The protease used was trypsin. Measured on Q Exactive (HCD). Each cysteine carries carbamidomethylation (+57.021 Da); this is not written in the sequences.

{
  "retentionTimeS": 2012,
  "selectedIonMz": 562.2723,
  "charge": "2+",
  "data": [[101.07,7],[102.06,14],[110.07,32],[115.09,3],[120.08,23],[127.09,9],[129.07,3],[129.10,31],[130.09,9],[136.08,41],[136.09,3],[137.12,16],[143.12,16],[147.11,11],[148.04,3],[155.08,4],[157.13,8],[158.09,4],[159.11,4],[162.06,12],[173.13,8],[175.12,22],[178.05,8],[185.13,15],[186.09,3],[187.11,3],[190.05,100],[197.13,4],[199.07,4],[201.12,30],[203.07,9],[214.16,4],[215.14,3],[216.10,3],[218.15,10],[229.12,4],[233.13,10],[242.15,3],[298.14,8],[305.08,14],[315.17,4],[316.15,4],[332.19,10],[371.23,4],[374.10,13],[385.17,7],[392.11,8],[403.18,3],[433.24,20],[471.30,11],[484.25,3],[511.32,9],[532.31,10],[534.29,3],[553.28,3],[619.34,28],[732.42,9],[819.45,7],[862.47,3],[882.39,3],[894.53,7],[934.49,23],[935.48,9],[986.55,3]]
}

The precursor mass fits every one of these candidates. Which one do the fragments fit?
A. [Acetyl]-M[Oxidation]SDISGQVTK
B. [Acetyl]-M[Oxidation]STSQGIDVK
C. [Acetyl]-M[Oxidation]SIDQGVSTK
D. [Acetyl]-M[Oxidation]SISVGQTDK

A fits best.

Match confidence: 90%
Not ruled out: [Acetyl]-M[Oxidation]DSISGQVTK	5%
Peak identities for the leading candidate:
m/z 190.05: b(1)
m/z 129.10: y(1)-18
m/z 619.34: y(6)
m/z 934.49: y(9)
m/z 374.10: b(3)-18
m/z 162.06: a(1)
m/z 147.11: y(1)
m/z 532.31: y(5)
m/z 732.42: y(7)
m/z 130.09: y(1)-17
m/z 298.14: internal SDI-18
m/z 392.11: b(3)
m/z 101.07: Q immonium
m/z 316.15: internal SDI
m/z 403.18: internal SDIS